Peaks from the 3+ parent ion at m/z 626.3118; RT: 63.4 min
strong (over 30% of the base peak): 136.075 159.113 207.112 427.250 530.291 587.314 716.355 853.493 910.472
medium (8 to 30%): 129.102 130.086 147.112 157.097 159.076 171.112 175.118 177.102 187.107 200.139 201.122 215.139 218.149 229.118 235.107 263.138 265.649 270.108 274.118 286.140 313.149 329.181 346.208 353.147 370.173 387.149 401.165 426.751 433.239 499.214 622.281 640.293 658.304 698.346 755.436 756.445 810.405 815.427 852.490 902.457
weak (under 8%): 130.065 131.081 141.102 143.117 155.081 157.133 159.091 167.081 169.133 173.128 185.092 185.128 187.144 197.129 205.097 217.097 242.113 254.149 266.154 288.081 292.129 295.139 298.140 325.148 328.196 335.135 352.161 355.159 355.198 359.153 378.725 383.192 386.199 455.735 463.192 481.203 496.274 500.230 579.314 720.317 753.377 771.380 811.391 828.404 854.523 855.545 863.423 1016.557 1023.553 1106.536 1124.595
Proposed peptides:
* IGDDVGTLGFSVEGPSQAK (secure)
Modified residues: none
Error: -4.2 ppm
Explained intensity: 67%
Taxon: Homo sapiens
Observed mass: 1875.914 Da
What each peak is:
m/z 147.112: y1
m/z 218.149: y2
m/z 346.208: y3
m/z 433.239: y4
m/z 530.291: y5
m/z 265.649: y5++
m/z 587.314: y6
m/z 716.355: y7
m/z 815.427: y8
m/z 902.457: y9
m/z 1106.536: y11
m/z 171.112: b2
m/z 286.140: b3
m/z 401.165: b4
m/z 500.230: b5
m/z 658.304: b7
m/z 771.380: b8
m/z 828.404: b9
m/z 129.102: y1-H2O
m/z 130.086: y1-NH3
m/z 200.139: y2-H2O
m/z 201.122: y2-NH3
m/z 328.196: y3-H2O
m/z 329.181: y3-NH3
m/z 698.346: y7-H2O
m/z 640.293: b7-H2O
m/z 753.377: b8-H2O
m/z 810.405: b9-H2O
m/z 143.117: a2
m/z 131.081: internal GT-CO
m/z 155.081: internal GP
m/z 157.097: internal VG
m/z 159.076: internal GT
m/z 159.113: internal SV-CO
m/z 167.081: internal PS-H2O
m/z 177.102: internal GF-CO
m/z 185.092: internal PS
m/z 187.107: internal SV
m/z 187.144: internal TL-CO
m/z 197.129: internal TL-H2O
m/z 205.097: internal GF
m/z 207.112: internal FS-CO
m/z 215.139: internal TL
m/z 217.097: internal FS-H2O
m/z 229.118: internal VE
m/z 235.107: internal FS
m/z 242.113: internal GPS
m/z 274.118: internal GFS-H2O
m/z 288.081: internal GDD
m/z 292.129: internal GFS
m/z 295.139: internal PSQ-H2O
m/z 313.149: internal PSQ
m/z 370.173: internal GPSQ
m/z 383.192: internal VEGP
m/z 387.149: internal GDDV

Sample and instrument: Sample organism: Homo sapiens. Sample details: clinical group: rheumatoid arthritis; material: CD14+ monocytes; treatment: tocilizumab; time: 4 months; method: LC-MS/MS Q Exactive. Fragmentation technique: HCD.